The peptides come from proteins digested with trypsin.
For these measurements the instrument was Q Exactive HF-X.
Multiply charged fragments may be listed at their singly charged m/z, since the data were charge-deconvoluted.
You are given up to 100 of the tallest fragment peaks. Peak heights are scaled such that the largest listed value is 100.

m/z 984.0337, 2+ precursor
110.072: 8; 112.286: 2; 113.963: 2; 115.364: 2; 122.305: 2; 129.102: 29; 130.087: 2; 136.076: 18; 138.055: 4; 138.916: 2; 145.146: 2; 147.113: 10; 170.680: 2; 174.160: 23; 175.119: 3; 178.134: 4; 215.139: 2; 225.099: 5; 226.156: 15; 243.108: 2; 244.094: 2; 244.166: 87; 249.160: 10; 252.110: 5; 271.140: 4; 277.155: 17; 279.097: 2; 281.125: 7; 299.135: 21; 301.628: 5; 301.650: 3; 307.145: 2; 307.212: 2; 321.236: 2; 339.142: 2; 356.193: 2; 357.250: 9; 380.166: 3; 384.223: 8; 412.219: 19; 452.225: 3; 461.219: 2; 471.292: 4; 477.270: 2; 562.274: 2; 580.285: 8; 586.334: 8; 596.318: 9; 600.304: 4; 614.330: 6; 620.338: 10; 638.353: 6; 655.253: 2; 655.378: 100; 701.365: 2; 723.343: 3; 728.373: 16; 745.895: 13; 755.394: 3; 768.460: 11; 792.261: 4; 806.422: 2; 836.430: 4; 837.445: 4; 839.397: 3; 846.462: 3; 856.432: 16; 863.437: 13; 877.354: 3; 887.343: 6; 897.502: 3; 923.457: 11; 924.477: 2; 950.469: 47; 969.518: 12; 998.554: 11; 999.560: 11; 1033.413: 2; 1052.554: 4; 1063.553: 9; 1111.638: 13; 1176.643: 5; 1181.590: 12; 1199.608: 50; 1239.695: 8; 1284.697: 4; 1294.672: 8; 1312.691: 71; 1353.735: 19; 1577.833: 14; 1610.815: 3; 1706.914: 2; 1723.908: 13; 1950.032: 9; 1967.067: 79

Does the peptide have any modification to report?
No.

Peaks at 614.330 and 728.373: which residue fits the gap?
Gap 114.043: asparagine (N), residue mass 114.043.

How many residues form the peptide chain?
Peptide length = 17 residues.

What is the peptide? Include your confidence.
LYLSHNQLTEIPSNLPK (almost certain)

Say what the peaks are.
655.378: y6
244.166: y2
1967.067: precursor
1312.691: b11
1199.608: b10
129.102: y1-H2O
299.135: int. PSN
412.219: int. IPSN
1353.735: y12
136.076: immonium Y
277.155: b2
856.432: b7
728.373: b6
226.156: y2-H2O
1577.833: y14
745.895: y13++
1111.638: y10
1723.908: b15
1181.590: b10-H2O
969.518: b8
999.560: y9 13C
768.460: y7
998.554: y9
147.113: y1
249.160: a2
357.250: y3
596.318: b5-H2O
110.072: immonium H
1294.672: b11-H2O
586.334: a5
1239.695: y11
281.125: int. PSN-H2O
638.353: y6-NH3
614.330: b5
225.099: int. SH
252.110: int. HN
1052.554: b9-H2O
1284.697: a11
600.304: b10++
471.292: y4
837.445: y15-NH3++
452.225: int. LSHN
380.166: int. HNQ
1610.815: b14
839.397: b7-NH3
897.502: y8
130.087: y1-NH3
339.142: int. SHN
477.270: b4
215.139: int. LT
356.193: int. NQL
243.108: int. NQ

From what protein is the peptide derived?
Asporin L homeolog (aspn.L, Q5XHD6), residues 154 to 170; it is shared, with other genes numbering 1.

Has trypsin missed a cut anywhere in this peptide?
No missed sites.